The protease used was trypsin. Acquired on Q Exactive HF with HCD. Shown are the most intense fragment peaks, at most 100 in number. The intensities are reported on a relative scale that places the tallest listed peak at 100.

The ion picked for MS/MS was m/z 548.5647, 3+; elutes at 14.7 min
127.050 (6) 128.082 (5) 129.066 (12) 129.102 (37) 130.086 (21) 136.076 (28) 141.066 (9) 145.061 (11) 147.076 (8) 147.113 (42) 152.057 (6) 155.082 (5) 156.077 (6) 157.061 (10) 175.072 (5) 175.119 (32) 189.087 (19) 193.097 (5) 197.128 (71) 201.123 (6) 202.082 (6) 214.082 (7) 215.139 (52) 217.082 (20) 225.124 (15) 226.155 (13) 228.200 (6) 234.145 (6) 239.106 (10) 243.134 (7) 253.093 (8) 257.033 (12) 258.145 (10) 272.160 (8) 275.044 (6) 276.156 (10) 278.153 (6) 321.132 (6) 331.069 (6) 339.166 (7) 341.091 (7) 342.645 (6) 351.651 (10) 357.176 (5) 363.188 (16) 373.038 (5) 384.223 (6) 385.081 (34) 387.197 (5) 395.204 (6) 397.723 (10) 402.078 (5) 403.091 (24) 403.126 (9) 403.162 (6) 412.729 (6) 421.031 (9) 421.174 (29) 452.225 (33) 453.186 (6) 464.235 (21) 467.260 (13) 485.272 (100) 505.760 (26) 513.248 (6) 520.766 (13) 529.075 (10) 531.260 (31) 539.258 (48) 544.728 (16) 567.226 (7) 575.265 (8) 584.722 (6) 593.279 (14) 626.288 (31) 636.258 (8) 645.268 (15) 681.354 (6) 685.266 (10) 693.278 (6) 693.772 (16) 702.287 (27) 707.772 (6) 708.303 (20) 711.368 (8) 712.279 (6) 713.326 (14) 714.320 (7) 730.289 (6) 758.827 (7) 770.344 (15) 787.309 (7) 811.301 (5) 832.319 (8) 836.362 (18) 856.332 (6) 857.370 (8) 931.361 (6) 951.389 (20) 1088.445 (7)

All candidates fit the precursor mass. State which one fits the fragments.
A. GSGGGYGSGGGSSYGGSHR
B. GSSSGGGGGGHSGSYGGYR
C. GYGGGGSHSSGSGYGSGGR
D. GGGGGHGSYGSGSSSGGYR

Best fit: D

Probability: 99%
Interpreted peaks: 136.076 (immonium Y), 175.119 (y1), 395.204 (y3), 452.225 (y4), 539.258 (y5), 567.226 (b8), 626.288 (y6), 708.303 (y15^2), 712.279 (b9-H2O), 713.326 (y7), 730.289 (b9), 770.344 (y8), 787.309 (b10), 856.332 (b11-H2O), 857.370 (y9), 931.361 (b12)